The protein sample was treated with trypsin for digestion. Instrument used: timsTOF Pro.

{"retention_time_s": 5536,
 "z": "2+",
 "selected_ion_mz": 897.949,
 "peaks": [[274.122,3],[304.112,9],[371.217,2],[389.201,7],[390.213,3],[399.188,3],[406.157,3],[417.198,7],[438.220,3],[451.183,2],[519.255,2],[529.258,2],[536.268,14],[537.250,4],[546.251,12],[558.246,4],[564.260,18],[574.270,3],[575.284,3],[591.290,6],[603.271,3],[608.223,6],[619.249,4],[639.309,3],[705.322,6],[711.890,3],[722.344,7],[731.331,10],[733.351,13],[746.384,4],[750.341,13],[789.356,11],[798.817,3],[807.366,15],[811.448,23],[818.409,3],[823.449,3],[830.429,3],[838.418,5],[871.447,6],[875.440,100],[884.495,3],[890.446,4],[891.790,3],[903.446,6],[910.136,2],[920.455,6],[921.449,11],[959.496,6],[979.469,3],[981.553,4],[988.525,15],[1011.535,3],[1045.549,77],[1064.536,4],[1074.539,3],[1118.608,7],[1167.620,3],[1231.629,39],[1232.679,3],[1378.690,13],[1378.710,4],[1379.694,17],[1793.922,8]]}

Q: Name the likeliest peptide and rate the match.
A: TDSLFWGLPLQM(ox)GWK
Confidence: confident

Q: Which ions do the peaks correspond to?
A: b3 at 304.112; a4 at 389.201; y3 at 390.213; b4-18 at 399.188; b4 at 417.198; y7(2+) at 438.220; a5 at 536.268; y4 at 537.250; b5-18 at 546.251; b5 at 564.260; a6 at 722.344; y12(2+) at 746.384; b6 at 750.341; b7-18 at 789.356; b7 at 807.366; y7-64 at 811.448; y14-18(2+) at 838.418; y7 at 875.440; b8 at 920.455; y9-64 at 981.553; y8 at 988.525; y9 at 1045.549; y10-64 at 1167.620; y10 at 1231.629; y11 at 1378.690; y11 13C at 1379.694

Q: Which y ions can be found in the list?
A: y3, y4, y7, y8, y9, y10, y11 and y12.

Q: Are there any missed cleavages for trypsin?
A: Missed cleavages: none.

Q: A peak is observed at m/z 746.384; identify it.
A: The ion y12(2+) gives the peak at m/z 746.384; it corresponds to the last 12 residues (LFWGLPLQMGWK), charge 2+.